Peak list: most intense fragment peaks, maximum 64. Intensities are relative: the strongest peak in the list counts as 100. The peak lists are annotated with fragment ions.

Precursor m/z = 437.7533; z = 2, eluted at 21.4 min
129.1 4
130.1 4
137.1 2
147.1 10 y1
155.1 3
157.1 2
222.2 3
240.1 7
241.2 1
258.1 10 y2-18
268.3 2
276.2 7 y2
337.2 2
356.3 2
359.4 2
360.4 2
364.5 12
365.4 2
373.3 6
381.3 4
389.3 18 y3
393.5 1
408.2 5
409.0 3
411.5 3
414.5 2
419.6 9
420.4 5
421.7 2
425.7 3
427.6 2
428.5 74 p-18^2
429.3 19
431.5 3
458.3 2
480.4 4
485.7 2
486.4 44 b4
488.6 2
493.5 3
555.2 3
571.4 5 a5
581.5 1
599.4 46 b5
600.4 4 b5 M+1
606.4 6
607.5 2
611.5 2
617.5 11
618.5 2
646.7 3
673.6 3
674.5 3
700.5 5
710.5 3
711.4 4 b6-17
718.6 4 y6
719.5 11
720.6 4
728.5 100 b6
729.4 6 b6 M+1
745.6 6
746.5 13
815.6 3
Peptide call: RISEIEK
Certainty: 95%
Other possibilities: none found
Molecular formula: C37H67N11O13
Calculated monoisotopic mass: 873.4920 Da
Precursor mass error: +0.1 ppm
Share of listed intensity explained: 61%
Bond coverage: 4 of 6
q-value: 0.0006
From protein: Small ribosomal subunit protein uS2 (rpsB, A6QGF6)
Residues: 113-119
Organism: Staphylococcus aureus
Residues whose order the peaks leave open: I2-E4

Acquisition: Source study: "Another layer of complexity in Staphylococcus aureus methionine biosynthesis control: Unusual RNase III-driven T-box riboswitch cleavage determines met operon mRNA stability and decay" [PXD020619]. Sample origin: Staphylococcus aureus subsp. aureus str. Newman. Proteolysis was carried out with trypsin. Fragmentation method: CID. Fragment m/z values are accurate only to about 0.5.